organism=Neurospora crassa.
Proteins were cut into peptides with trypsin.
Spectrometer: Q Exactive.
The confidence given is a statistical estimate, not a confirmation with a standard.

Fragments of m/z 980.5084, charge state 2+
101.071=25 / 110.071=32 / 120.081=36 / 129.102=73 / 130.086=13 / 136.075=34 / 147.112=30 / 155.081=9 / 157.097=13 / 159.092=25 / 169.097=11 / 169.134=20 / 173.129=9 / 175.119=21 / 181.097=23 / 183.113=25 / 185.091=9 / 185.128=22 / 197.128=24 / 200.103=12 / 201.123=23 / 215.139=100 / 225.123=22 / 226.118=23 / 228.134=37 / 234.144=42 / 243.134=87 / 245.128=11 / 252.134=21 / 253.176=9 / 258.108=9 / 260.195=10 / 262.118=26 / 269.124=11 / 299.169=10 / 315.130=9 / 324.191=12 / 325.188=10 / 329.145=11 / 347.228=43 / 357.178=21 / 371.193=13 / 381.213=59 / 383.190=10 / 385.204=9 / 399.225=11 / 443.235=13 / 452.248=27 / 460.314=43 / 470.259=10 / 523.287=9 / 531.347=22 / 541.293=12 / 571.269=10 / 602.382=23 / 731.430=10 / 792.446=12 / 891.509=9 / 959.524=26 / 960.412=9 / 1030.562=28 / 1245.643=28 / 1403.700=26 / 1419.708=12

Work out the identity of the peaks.
215.139 a2, 243.134 b2, 129.102 y1-H2O, 381.213 b4-H2O, 347.228 y3, 460.314 y4, 234.144 y2, 228.134 int. VGA, 147.112 y1, 1030.562 y10, 452.248 b5-H2O, 959.524 y9, 183.113 int. LS-H2O, 101.071 imm Q, 201.123 int. LS, 602.382 y6, 225.123 b2-H2O, 531.347 y5, 185.128 int. AI, 157.097 int. VG, 130.086 y1-NH3, 324.191 b3-H2O, 1419.708 y14, 200.103 int. QA, 541.293 b6, 399.225 b4, 299.169 int. VGAA, 731.430 y7, 470.259 b5, 385.204 int. LEAA, 315.130 int. QAD, 523.287 b6-H2O, 173.129 int. LS-CO

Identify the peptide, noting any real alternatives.
EIVGAASSSQADLEAAILSK [good]

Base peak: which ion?
The ion observed at m/z 215.139 is a2. It represents the first 2 residues (EI), charge 1+, minus CO.

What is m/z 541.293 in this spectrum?
m/z 541.293, ion b6, the first 6 residues (EIVGAA), charge 1+.

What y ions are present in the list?
y1, y2, y3, y4, y5, y6, y7, y9, y10 and y14.